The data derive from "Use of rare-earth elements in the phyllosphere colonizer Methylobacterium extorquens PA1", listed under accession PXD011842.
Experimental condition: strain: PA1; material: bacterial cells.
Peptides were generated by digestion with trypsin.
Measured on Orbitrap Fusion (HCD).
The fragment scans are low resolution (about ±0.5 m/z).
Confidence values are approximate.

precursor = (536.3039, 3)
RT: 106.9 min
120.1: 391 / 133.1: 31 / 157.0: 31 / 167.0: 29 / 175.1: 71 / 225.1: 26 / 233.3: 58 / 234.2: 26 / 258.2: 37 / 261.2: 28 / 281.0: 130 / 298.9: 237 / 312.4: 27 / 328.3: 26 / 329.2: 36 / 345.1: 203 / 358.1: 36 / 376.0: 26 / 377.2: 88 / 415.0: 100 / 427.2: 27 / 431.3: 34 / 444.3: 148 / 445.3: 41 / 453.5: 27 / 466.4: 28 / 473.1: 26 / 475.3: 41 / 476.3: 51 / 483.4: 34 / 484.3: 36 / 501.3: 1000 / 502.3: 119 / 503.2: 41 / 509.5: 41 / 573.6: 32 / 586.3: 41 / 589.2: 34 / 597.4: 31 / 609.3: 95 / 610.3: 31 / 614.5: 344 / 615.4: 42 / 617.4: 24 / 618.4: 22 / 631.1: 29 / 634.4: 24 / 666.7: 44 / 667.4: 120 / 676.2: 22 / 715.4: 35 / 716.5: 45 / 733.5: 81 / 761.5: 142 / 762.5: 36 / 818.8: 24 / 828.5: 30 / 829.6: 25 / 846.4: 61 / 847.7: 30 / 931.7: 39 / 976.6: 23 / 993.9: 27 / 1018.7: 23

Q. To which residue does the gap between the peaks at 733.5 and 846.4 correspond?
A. gap=112.9; residue=leucine or isoleucine (L/I); residue mass=113.1

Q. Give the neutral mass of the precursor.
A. Using (m/z − 1.00728) × 3, the mass is 1605.890 Da.

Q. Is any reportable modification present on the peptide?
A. No modifications to list.

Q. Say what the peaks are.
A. 175.1: y1 +R; 345.1: y3 +GI; 444.3: y4 +V; 501.3: y5 +G; 614.5: y6 +L; 761.5: y7 +F; 931.7: y9 +GL; 466.4: y9^2+; 1018.7: y10 +S; 329.2: b3 +VND; 476.3: b4 +F; 589.2: b5 +L; 733.5: b7 +SG; 846.4: b8 +L; 328.3: y3-NH3; 484.3: y5-NH3; 597.4: y6-NH3; 828.5: b8-H2O; 415.0: b8-H2O^2+; 120.1: F immonium; 445.3: y4 13C; 502.3: y5 13C; 615.4: y6 13C; 762.5: y7 13C

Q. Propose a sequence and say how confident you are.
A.
1. VNDFLSGLFLGVGIR: very strong